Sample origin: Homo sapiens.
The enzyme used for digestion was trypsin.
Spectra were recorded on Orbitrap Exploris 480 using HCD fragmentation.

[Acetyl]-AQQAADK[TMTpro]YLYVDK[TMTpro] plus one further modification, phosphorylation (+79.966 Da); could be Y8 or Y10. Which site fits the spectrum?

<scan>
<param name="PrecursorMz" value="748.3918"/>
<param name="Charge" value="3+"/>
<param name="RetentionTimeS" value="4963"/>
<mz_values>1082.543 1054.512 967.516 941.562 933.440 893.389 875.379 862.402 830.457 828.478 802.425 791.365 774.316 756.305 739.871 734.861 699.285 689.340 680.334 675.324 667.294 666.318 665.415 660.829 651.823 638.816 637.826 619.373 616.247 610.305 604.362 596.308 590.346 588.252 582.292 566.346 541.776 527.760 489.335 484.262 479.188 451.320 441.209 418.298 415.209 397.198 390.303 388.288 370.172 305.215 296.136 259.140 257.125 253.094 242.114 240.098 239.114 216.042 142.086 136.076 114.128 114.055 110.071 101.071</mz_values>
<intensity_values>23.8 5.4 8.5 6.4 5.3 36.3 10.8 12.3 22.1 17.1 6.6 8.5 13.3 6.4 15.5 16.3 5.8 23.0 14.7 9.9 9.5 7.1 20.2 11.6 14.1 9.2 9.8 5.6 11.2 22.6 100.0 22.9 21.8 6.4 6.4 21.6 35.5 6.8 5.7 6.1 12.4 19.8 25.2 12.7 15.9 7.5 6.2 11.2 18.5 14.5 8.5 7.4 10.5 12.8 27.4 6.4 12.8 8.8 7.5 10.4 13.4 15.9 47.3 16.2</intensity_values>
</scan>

The fragment evidence, y4 at 828.478 and y5 at 941.562, agrees with Y8 but not with Y10. It sits on Y8: [Acetyl]-AQQAADK[TMTpro]Y[Phospho]LYVDK[TMTpro].

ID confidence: 99%
Peaks accounted for:
242.114: b2
441.209: b4
566.346: y2
665.415: y3
451.320: y1
370.172: b3
828.478: y4
101.071: imm(Q)
114.055: b1
305.215: cleaved tag
136.076: imm(Y)
216.042: imm(Y(ph))
941.562: y5